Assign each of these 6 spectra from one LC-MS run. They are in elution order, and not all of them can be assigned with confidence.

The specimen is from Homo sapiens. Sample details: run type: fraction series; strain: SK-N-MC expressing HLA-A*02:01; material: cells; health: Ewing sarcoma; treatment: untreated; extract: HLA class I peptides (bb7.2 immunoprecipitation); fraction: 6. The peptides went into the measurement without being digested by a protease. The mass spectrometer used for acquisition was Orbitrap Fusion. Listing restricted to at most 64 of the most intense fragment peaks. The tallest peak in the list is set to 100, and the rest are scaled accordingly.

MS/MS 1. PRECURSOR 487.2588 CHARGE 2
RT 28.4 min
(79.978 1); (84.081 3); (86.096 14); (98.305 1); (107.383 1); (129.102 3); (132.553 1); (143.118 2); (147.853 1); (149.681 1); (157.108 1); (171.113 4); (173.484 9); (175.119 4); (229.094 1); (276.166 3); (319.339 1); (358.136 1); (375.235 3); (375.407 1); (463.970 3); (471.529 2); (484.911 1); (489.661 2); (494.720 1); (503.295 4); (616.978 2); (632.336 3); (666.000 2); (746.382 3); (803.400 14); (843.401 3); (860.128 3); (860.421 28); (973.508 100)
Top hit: unassigned

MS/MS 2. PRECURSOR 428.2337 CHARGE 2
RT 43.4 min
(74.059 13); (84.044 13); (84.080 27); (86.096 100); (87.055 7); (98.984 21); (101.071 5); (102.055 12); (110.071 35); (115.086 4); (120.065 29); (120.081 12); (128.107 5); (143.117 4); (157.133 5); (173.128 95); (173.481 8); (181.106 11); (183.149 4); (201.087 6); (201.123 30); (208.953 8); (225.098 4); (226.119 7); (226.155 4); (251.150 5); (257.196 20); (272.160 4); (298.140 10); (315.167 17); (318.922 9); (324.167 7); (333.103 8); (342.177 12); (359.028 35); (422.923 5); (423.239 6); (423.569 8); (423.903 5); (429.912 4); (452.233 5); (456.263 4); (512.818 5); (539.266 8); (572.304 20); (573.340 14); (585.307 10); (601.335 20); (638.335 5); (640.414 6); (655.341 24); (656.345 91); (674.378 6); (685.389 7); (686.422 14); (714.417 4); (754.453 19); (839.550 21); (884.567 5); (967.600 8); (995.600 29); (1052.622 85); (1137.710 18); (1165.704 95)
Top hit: unidentified

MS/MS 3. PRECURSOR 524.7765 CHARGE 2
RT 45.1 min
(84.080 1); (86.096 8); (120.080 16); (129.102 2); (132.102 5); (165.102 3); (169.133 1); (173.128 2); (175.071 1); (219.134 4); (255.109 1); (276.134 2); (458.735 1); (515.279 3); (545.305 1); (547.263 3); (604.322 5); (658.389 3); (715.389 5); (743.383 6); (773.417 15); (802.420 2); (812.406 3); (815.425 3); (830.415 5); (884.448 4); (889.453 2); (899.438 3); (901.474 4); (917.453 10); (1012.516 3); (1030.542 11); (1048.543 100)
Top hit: FQDRPVSSL (confidence 0.99)
Mass error: +3.4 ppm; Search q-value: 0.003
Assignments: y1 at 132.102; y2 at 219.134; y6 at 658.389; y7 at 773.417; y8 at 901.474; b2 at 276.134; b4 at 547.263; b6 at 743.383; b7 at 830.415; b8 at 917.453; y8-17 at 884.448; b7-18 at 812.406; b8-18 at 899.438; a6 at 715.389; a7 at 802.420; a8 at 889.453; precursor at 1048.543; imm L/I at 86.096; imm F at 120.080

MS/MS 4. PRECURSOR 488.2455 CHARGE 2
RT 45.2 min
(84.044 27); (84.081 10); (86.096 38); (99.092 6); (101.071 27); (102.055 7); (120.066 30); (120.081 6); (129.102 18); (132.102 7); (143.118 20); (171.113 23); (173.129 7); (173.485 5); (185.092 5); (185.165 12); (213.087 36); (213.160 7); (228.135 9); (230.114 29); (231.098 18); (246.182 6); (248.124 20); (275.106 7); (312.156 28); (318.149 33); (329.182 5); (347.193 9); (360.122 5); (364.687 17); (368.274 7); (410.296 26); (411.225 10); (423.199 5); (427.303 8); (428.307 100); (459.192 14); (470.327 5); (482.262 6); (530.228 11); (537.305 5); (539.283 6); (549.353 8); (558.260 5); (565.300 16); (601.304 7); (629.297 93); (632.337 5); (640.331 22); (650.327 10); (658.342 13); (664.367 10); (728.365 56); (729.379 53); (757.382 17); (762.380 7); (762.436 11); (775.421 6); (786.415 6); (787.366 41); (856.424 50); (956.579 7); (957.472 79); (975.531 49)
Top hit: AVM[+15.9949]PDVVQT (confidence 0.98)
Mass error: +2.2 ppm; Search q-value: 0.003
Assignments: y1 at 120.066; y2 at 248.124; y3 at 347.193; y6 at 658.342; b2 at 171.113; b3 at 318.149; b5 at 530.228; b6 at 629.297; b7 at 728.365; b8 at 856.424; y1-18 at 102.055; y2-18 at 230.114; y2-17 at 231.098; y3-18 at 329.182; y6-18 at 640.331; y7-18 at 787.366; b6-64 at 565.300; b7-64 at 664.367; a2 at 143.118; a6 at 601.304; int PDV at 312.156; int M[+15.9949]PD at 360.122; int PDVV at 411.225; int VM[+15.9949]PD at 459.192; int PDVVQ at 539.283; imm Q-17 at 84.044; imm Q at 101.071

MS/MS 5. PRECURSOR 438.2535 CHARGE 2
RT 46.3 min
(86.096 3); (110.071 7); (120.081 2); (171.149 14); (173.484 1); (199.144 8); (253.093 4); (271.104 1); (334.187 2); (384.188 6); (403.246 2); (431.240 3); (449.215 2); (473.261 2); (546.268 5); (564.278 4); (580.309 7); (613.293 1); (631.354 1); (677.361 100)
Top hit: VVPPVHDI (confidence 0.80)
Assignments: y3 at 384.188; y5 at 580.309; y6 at 677.361; b2 at 199.144; a2 at 171.149; int HD at 253.093; int PVH at 334.187; int PPVH at 431.240; int PVHD at 449.215; int PPVHD at 546.268; imm L/I at 86.096; imm H at 110.071

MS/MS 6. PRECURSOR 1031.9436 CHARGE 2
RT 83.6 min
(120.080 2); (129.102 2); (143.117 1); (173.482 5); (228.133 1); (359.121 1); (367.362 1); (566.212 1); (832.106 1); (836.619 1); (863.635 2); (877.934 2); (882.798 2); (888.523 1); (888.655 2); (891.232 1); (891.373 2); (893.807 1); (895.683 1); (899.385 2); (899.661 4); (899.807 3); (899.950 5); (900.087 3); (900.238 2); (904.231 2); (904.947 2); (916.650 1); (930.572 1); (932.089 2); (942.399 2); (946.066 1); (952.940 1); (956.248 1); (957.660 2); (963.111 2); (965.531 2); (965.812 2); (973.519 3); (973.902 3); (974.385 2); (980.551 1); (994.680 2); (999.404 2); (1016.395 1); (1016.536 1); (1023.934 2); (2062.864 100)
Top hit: none found